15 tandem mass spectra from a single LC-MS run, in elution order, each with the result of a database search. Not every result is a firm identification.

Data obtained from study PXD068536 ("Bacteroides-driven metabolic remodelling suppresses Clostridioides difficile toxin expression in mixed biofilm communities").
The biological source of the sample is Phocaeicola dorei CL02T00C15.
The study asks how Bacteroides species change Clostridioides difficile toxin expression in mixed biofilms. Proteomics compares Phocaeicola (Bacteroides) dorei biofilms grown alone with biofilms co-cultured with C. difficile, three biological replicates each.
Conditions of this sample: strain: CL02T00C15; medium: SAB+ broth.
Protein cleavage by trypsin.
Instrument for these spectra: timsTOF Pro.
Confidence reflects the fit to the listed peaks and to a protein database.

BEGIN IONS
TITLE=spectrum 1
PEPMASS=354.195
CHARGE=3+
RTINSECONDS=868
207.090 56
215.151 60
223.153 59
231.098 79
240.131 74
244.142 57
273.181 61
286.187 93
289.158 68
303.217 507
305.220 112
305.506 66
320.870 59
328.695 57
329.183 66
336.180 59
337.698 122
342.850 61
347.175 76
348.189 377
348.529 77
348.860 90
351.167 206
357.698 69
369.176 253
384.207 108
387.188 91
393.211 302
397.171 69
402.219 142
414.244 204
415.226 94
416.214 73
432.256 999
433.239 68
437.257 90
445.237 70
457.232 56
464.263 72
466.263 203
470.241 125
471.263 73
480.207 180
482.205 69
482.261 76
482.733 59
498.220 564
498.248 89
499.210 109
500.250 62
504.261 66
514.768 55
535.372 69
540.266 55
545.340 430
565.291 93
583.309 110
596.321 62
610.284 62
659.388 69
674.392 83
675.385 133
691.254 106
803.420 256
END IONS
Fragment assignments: 240.131 = b(2)-18; 286.187 = y(2)-17; 303.217 = y(2); 328.695 = y(5)-18^2; 329.183 = y(5)-17^2; 337.698 = y(5)^2; 348.189 = p-18^3; 369.176 = b(3)-18; 387.188 = b(3); 393.211 = y(6)-18^2; 402.219 = y(6)^2; 414.244 = y(3)-18; 415.226 = y(3)-17; 432.256 = y(3); 466.263 = y(7)^2; 498.220 = b(4)-18; 499.210 = b(4)-17; 545.340 = y(4); 674.392 = y(5); 803.420 = y(6)
Putative peptide: EKEELEKR
Reliability: 40%
Lower-ranked matches: KEEELEKR, 35%

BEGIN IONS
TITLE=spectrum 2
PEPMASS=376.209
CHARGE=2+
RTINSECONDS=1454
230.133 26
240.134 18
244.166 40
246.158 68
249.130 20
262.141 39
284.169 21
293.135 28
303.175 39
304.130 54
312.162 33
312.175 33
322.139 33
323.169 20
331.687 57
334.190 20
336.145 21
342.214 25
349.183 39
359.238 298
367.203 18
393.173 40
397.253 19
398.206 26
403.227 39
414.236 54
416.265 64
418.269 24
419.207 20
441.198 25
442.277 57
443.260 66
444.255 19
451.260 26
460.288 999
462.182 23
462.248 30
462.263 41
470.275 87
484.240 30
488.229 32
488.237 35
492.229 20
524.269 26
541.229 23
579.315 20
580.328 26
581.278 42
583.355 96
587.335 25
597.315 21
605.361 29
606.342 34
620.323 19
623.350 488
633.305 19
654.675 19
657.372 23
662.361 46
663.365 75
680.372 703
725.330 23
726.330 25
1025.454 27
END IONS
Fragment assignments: 246.158 = y(2); 303.175 = y(5)-18^2; 304.130 = int. GYT-18; 312.175 = y(5)^2; 322.139 = int. GYT; 331.687 = y(6)-18^2; 342.214 = y(3)-17; 359.238 = y(3); 367.203 = p-18^2; 393.173 = b(4); 442.277 = y(4)-18; 443.260 = y(4)-17; 460.288 = y(4); 623.350 = y(5); 662.361 = y(6)-18; 680.372 = y(6)
Putative peptide: AGYTIAR
Reliability: 99%
Lower-ranked matches: none in contention
PTMs: none
Share of listed intensity explained: 67%
Bond coverage: 5 of 6

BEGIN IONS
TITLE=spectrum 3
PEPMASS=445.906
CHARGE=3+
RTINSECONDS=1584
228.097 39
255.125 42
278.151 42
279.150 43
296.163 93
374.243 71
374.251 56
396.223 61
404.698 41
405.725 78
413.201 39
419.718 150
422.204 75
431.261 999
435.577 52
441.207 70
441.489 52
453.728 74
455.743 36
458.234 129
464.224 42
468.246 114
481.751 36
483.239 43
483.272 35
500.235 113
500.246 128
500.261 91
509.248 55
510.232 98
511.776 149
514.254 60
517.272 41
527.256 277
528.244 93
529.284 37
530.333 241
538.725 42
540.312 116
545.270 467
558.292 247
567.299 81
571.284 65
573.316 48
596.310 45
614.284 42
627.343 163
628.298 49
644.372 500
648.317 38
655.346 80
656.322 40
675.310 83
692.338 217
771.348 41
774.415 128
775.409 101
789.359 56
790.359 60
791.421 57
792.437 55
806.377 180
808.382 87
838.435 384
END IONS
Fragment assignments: 374.243 = y(4); 396.223 = y(8)^2; 431.261 = y(5); 441.207 = b(4)-17; 458.234 = b(4); 481.751 = y(10)-17^2; 517.272 = a(5); 527.256 = b(5)-18; 528.244 = b(5)-17; 530.333 = y(6); 545.270 = b(5); 627.343 = y(7)-17; 644.372 = y(7); 675.310 = b(6)-17; 692.338 = b(6); 774.415 = y(8)-17; 789.359 = b(7)-17; 806.377 = b(7)
Putative peptide: KNNTSFNVGAGVK
Reliability: 99%
Lower-ranked matches: none in contention
PTMs: none
Share of listed intensity explained: 52%
Bond coverage: 6 of 12
Protein: Membrane protein (CE91St7_17410, A0A076IZG6)

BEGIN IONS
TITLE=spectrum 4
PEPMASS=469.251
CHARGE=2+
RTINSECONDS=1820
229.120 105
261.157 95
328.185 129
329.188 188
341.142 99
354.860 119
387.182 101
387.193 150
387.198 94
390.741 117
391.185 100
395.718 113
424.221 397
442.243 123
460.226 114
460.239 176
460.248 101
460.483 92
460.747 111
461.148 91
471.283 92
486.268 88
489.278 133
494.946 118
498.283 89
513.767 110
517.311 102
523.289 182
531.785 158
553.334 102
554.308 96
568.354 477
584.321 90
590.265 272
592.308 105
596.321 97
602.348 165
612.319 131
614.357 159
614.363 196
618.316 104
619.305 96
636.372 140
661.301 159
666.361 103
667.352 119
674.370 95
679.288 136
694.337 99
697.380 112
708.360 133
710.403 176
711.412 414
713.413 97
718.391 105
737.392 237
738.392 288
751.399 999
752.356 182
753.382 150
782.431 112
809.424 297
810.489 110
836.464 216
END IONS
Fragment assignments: 261.157 = y(2); 424.221 = y(3); 460.248 = p-18^2; 460.747 = p-17^2; 523.289 = y(4); 636.372 = y(5); 751.399 = y(6)
Putative peptide: SVDLVYNK
Reliability: 90%
Lower-ranked matches: none in contention
PTMs: none
Share of listed intensity explained: 20%
Bond coverage: 5 of 7

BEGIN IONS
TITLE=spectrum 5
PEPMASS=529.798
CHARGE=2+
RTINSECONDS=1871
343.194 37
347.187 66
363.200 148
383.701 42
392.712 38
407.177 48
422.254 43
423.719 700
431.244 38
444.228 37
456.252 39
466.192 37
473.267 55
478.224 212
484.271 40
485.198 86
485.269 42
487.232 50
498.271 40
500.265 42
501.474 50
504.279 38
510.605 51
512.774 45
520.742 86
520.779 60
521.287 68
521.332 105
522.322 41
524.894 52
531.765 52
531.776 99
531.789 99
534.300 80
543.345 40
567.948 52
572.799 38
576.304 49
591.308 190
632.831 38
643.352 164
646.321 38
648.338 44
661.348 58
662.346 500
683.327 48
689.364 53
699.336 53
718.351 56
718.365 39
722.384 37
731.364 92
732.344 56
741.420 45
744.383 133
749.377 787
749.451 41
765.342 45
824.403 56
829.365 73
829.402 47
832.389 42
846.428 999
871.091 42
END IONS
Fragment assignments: 363.200 = y(3); 423.719 = y(8)^2; 478.224 = y(4); 591.308 = y(5); 662.346 = y(6); 731.364 = y(7)-18; 732.344 = y(7)-17; 749.377 = y(7); 829.402 = y(8)-17; 846.428 = y(8)
Putative peptide: LVPSALDSTR
Reliability: 98%
Lower-ranked matches: none in contention
PTMs: none
Share of listed intensity explained: 56%
Bond coverage: 6 of 9

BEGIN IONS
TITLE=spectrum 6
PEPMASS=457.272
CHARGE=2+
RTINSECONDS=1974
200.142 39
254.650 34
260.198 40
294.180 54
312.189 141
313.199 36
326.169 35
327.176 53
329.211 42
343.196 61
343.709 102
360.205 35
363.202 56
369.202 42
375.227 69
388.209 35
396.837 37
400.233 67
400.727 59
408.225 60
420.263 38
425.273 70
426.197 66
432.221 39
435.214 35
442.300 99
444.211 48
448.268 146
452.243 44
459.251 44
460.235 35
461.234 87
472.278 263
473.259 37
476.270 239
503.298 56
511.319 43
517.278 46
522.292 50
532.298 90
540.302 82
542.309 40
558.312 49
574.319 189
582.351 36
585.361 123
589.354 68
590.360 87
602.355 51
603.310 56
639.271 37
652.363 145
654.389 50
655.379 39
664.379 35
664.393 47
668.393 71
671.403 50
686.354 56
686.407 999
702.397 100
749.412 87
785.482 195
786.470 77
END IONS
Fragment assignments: 200.142 = a(2); 343.709 = y(6)^2; 375.227 = y(3); 420.263 = b(4)-18; 425.273 = int. PLTL; 448.268 = p-18^2; 459.251 = y(4)-17; 476.270 = y(4); 522.292 = b(5)-17; 540.302 = int. PLTLD; 589.354 = y(5); 668.393 = y(6)-18; 686.407 = y(6); 749.412 = b(7)-18; 785.482 = y(7)
Putative peptide: QVPLTLDK
Reliability: 98%
Lower-ranked matches: none in contention
PTMs: none
Share of listed intensity explained: 42%
Bond coverage: 5 of 7

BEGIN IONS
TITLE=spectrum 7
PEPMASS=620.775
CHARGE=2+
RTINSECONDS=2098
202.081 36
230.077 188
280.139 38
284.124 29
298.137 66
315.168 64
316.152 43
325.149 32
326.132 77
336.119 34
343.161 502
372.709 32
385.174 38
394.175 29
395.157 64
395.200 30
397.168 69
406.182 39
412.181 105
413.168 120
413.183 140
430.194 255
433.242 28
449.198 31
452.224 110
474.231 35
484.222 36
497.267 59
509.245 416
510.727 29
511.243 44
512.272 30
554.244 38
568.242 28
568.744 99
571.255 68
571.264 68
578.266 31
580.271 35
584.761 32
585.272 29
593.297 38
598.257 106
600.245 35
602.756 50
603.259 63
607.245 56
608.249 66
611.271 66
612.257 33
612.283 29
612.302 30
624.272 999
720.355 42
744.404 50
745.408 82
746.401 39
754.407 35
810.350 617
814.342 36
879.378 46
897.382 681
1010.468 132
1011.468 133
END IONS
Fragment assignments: nothing assigned
Putative peptide: not identified

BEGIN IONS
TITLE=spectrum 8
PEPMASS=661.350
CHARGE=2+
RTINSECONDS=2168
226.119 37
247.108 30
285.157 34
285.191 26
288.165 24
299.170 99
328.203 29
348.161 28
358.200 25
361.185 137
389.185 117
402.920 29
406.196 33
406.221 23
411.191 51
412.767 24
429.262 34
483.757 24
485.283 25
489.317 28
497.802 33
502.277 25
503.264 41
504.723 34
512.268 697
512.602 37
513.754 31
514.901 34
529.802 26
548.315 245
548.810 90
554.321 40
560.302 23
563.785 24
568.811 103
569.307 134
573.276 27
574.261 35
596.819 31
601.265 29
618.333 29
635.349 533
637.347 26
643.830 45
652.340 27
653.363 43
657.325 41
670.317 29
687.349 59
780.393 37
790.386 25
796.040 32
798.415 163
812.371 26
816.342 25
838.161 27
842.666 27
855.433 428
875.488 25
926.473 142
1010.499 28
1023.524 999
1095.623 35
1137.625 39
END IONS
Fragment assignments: 226.119 = int. PAG; 299.170 = b(3); 389.185 = int. PAGY; 503.264 = y(9)-18^2; 512.268 = y(9)^2; 560.302 = y(10)-17^2; 568.811 = y(10)^2; 569.307 = y(10)^2 isotope; 618.333 = y(5)-17; 635.349 = y(5); 652.340 = p-18^2; 670.317 = b(7)-17; 687.349 = b(7); 780.393 = y(6)-18; 798.415 = y(6); 855.433 = y(7); 926.473 = y(8); 1023.524 = y(9)
Putative peptide: GQIPAGYPYTVR
Reliability: 99%
Lower-ranked matches: none in contention
PTMs: none
Share of listed intensity explained: 67%
Bond coverage: 6 of 11
Protein: Polyribonucleotide nucleotidyltransferase (pnp, A0AA37KL73)

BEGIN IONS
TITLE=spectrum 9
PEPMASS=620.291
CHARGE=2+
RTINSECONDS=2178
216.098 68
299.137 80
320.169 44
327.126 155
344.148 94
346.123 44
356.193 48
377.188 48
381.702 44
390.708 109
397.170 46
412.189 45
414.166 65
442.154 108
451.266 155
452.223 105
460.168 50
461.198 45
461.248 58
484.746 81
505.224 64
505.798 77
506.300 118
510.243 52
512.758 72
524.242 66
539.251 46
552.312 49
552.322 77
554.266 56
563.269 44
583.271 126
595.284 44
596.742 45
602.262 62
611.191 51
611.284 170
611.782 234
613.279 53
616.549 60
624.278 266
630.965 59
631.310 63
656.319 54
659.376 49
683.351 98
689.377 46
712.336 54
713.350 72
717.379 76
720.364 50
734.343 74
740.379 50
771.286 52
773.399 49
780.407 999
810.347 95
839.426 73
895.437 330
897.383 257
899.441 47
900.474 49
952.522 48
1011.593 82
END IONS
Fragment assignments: 216.098 = b(3); 320.169 = y(2)-18; 327.126 = b(4)-18; 346.123 = int. TED; 381.702 = y(6)-18^2; 390.708 = y(6)^2; 442.154 = b(5)-18; 451.266 = y(3); 460.168 = b(5); 552.312 = y(4); 554.266 = y(9)-18^2; 563.269 = y(9)^2; 583.271 = y(10)-17^2; 611.284 = p-18^2; 611.782 = p-17^2; 683.351 = y(5); 771.286 = b(8)-18; 780.407 = y(6); 895.437 = y(7)
Putative peptide: GGTEDPMTLYR
Reliability: 99%
Lower-ranked matches: none in contention
PTMs: none
Share of listed intensity explained: 48%
Bond coverage: 7 of 10

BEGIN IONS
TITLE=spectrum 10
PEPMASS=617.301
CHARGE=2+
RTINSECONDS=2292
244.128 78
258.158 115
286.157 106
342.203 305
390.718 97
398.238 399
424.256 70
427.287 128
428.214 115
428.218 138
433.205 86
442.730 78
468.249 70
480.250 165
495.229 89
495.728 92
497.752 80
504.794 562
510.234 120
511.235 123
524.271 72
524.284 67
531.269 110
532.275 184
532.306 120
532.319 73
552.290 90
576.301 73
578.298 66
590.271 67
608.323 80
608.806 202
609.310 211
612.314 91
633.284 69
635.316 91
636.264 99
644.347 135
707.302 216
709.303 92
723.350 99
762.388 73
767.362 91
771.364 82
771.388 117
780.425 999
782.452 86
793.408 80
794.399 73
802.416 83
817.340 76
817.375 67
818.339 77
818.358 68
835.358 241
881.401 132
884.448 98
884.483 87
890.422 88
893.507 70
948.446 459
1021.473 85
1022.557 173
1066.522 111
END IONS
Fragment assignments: 244.128 = y(3)-17; 258.158 = a(2); 286.157 = b(2); 636.264 = y(6); 707.302 = y(7); 817.340 = y(8)-18; 818.339 = y(8)-17; 835.358 = y(8); 948.446 = y(9)
Putative peptide: VWLQADMEGGK
Reliability: 90%
Lower-ranked matches: none in contention
PTMs: none
Share of listed intensity explained: 17%
Bond coverage: 4 of 10
Protein: SufE family protein (F2Z07_09525, A0A1Y4PR55)

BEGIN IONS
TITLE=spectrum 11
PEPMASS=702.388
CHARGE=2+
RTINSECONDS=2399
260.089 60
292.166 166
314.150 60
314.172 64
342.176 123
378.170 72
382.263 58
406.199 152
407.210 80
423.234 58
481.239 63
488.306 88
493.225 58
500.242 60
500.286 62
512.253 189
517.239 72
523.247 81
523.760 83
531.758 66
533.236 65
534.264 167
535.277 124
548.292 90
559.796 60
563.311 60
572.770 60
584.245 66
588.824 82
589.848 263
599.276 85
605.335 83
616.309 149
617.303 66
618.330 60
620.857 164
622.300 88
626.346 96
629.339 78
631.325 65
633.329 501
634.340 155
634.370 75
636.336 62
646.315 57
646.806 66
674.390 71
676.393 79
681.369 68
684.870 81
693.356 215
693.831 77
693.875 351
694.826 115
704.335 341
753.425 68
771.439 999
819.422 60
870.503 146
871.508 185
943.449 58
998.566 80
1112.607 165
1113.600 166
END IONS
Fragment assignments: 292.166 = b(2); 342.176 = int. NQV; 488.306 = y(4); 512.253 = int. VPWE; 517.239 = b(4)-17; 534.264 = b(4); 548.292 = y(9)-17^2; 605.335 = a(5); 616.309 = b(5)-17; 620.857 = y(10)^2; 629.339 = b(10)^2; 633.329 = b(5); 674.390 = y(5); 693.875 = p-17^2; 753.425 = y(6)-18; 771.439 = y(6); 870.503 = y(7); 998.566 = y(8); 1112.607 = y(9)
Putative peptide: YKNQVPWEVIK
Reliability: 99%
Lower-ranked matches: none in contention
PTMs: none
Share of listed intensity explained: 47%
Bond coverage: 8 of 10

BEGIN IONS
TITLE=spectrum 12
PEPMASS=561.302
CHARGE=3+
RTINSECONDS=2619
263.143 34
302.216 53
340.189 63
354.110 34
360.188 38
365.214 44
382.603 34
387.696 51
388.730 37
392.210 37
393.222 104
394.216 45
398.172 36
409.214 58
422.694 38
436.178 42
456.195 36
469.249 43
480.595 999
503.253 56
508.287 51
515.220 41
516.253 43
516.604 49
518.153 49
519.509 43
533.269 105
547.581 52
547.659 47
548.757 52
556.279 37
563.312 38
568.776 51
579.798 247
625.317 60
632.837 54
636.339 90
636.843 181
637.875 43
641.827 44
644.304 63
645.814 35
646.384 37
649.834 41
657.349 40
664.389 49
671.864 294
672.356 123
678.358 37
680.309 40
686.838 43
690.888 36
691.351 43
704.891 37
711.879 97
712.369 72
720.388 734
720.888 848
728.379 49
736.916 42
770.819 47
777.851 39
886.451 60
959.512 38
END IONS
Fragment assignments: 340.189 = b(3); 393.222 = b(4)-18; 409.214 = y(3); 480.595 = y(13)^3; 508.287 = y(4); 579.798 = y(10)^2; 636.339 = y(5); 671.864 = y(12)^2; 678.358 = b(7)-17; 711.879 = y(13)-17^2; 720.388 = y(13)^2; 720.888 = y(13)^2 isotope
Putative peptide: ELPALGNTHIQVFDK
Reliability: 90%
Lower-ranked matches: none in contention
PTMs: none
Share of listed intensity explained: 58%
Bond coverage: 6 of 14

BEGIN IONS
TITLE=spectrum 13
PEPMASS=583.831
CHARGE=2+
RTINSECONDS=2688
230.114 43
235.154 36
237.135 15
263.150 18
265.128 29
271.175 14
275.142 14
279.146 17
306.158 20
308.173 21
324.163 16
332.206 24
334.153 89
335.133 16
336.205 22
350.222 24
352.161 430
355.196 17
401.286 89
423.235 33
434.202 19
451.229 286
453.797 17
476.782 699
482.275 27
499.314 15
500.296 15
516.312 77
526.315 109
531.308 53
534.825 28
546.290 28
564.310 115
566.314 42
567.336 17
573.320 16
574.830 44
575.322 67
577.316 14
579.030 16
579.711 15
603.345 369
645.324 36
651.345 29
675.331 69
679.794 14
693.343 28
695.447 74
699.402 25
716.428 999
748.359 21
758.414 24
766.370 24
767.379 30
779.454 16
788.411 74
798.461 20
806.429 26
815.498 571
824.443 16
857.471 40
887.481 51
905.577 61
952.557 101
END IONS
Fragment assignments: nothing assigned
Putative peptide: none found

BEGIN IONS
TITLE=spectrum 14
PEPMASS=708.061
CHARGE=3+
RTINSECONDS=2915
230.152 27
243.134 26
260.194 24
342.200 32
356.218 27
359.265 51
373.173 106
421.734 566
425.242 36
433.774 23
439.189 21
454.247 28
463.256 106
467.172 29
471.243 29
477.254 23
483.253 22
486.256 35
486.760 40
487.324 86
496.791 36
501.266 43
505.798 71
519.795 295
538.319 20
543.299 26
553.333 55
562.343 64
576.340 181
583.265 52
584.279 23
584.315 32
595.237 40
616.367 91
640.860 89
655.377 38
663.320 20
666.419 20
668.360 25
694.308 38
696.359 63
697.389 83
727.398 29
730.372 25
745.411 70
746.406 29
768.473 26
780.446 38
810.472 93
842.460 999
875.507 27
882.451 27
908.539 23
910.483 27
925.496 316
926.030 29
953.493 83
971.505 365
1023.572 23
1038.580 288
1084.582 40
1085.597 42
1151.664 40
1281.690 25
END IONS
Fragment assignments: 230.152 = int. TK; 243.134 = int. IE; 260.194 = y(2); 342.200 = int. IDL; 356.218 = int. LIE; 359.265 = y(3); 373.173 = b(4); 421.734 = y(8)^2; 425.242 = int. PVID; 454.247 = b(9)-18^2; 463.256 = b(9)^2; 471.243 = int. DLIE; 477.254 = y(9)-18^2; 483.253 = b(5)-18; 486.256 = y(9)^2; 486.760 = y(9)^2 isotope; 487.324 = y(5); 501.266 = b(5); 519.795 = b(10)^2; 538.319 = int. PVIDL; 576.340 = b(11)^2; 616.367 = y(6); 640.860 = b(12)^2; 697.389 = b(7); 727.398 = y(7)-18; 745.411 = y(7); 810.472 = b(8); 842.460 = y(8); 875.507 = y(16)^2; 882.451 = b(17)^2; 925.496 = b(9); 926.030 = y(17)^2; 953.493 = y(9)-18; 971.505 = y(9); 1038.580 = b(10); 1084.582 = y(10); 1151.664 = b(11)
Putative peptide: GDVTKPVIDLIEPEEGAVLK
Reliability: 99%
Lower-ranked matches: none in contention
PTMs: none
Share of listed intensity explained: 83%
Bond coverage: 14 of 19

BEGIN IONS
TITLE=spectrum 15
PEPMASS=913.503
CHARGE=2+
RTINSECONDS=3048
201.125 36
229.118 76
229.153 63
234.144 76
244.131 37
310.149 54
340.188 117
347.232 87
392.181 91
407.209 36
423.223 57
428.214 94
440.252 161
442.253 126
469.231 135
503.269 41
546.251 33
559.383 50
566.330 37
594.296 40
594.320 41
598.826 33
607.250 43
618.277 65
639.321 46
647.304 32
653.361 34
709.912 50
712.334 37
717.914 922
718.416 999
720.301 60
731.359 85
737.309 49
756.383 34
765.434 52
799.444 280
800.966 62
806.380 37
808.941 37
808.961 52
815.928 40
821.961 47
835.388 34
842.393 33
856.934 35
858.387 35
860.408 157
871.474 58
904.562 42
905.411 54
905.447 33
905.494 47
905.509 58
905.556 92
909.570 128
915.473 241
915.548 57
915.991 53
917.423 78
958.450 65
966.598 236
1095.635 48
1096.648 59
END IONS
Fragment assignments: 201.125 = a(2); 229.118 = b(2); 234.144 = y(2); 340.188 = int. PEL; 347.232 = y(3); 392.181 = b(3); 469.231 = int. PELE; 559.383 = y(5); 618.277 = b(5); 717.914 = y(14)^2; 718.416 = y(14)^2 isotope; 731.359 = b(6); 799.444 = y(15)^2; 842.393 = b(7)-18; 860.408 = b(7); 909.570 = y(9); 917.423 = b(8); 966.598 = y(10); 1095.635 = y(11); 1096.648 = y(11) isotope
Putative peptide: DLYPELEGPGPVVIISK
Reliability: 99%
Lower-ranked matches: none in contention
PTMs: none
Share of listed intensity explained: 60%
Bond coverage: 9 of 16